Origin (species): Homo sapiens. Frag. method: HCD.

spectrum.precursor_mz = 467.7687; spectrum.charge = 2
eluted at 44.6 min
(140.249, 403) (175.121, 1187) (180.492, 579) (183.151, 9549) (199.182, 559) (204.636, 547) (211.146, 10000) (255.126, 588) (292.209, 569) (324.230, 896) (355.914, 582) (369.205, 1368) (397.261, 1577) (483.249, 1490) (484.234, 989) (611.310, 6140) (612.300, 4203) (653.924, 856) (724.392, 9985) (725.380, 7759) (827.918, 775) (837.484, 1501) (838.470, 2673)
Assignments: y1 at 175.12, a2 at 183.15, b2 at 211.15, b3 at 324.23, y3 at 369.21, y4 at 483.25, y5 at 611.31, y6 at 724.39, y7 at 837.48
ID: PLIQNGHR
Chance of being right: 0.99
Other candidates: none in contention
Modified residues: none | Calculated monoisotopic mass: 933.5144 Da | Error: +9.0 ppm | Share of listed intensity explained: 65% | Bond coverage: 6 of 7 | Source protein: G-patch domain and KOW motifs-containing protein (GPKOW, Q92917) | Species: Homo sapiens